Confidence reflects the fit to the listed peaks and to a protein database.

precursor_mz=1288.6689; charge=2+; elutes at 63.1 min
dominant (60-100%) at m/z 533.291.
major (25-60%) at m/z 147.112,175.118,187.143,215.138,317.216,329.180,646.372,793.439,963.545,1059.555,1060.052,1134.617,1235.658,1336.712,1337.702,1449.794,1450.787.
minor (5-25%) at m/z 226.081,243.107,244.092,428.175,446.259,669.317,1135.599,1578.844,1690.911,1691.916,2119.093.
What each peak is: 147.112 = y1 +K; 317.216 = y3 +GL; 446.259 = y4 +E; 533.291 = y5 +S; 646.372 = y6 +L; 793.439 = y7 +F; 963.545 = y9 +GL; 1134.617 = y11 +GN; 1235.658 = y12 +T; 1336.712 = y13 +T; 1449.794 = y14 +L; 1578.844 = y15 +Q[+0.9840]; 1691.916 = y16 +L; 2119.093 = y20; 1060.052 = y20++; 215.138 = b2 +TL; 329.180 = b3 +N; 669.317 = b6 +QPD; 187.143 = a2; 243.107 = internal-NQ; 428.175 = internal-QPDS; 1450.787 = y14 isotope
Peptide: TLNQPDSQLQ[+0.9840]LTTGNGLFLSEGLK as its M+1 isotope
Match probability: 90%
Mods: deamidation on Q10
Molecular formula: C112H183N29O40
Residues whose order the peaks leave open: T1-L2, P5-D6, S7-Q8, G14-N15, G16-L17, G22-L23

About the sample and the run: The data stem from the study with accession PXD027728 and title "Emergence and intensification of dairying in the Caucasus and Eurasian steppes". The sample was obtained from Homo sapiens. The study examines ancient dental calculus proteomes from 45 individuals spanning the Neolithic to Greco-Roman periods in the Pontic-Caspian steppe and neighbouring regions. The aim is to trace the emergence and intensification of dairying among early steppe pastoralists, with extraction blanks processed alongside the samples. Experimental condition: material: dental calculus. Proteins were proteolysed with trypsin. For these measurements the instrument was Q Exactive.